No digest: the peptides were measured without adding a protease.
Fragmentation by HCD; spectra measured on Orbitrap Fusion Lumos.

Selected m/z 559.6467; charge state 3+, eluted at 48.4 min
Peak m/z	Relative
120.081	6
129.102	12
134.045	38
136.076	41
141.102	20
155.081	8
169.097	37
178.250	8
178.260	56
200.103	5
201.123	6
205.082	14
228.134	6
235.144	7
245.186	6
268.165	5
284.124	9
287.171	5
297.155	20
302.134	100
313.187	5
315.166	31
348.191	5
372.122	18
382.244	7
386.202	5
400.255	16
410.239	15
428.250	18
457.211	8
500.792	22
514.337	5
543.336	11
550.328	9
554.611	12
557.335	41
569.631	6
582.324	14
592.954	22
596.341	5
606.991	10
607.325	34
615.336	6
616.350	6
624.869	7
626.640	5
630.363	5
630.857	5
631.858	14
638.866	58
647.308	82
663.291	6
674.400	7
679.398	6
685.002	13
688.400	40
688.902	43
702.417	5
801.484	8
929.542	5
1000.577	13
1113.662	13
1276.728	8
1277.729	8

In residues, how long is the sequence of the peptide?
Length: 16 residues.

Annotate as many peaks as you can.
134.045: y1
205.082: y2
302.134: y3
129.102: b2++
514.337: b5
702.417: b7
801.484: b8
929.542: b9
1000.577: b10
500.792: b10++
1113.662: b11
557.335: b11++
1276.728: b12
638.866: b12++
688.400: b13++
284.124: y3-H2O
679.398: b13-H2O++
141.102: int PA-CO
169.097: int PA
200.103: int QA
201.123: int SI
228.134: int VQ
268.165: int VPA
297.155: int SVQ-H2O
313.187: int QAI
315.166: int SVQ
348.191: int AIY
386.202: int SVQA
136.076: Y immonium
688.902: b13++ M+1
1277.729: b12 M+1

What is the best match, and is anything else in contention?
  KKGSITSVQAIYVPAD (very high, 99%)

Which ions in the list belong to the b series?
b2, b5, b7, b8, b9, b10, b11, b12 and b13.

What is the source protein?
ATP synthase F(1) complex subunit beta, mitochondrial (ATP5F1B, P06576), residues 350 to 365.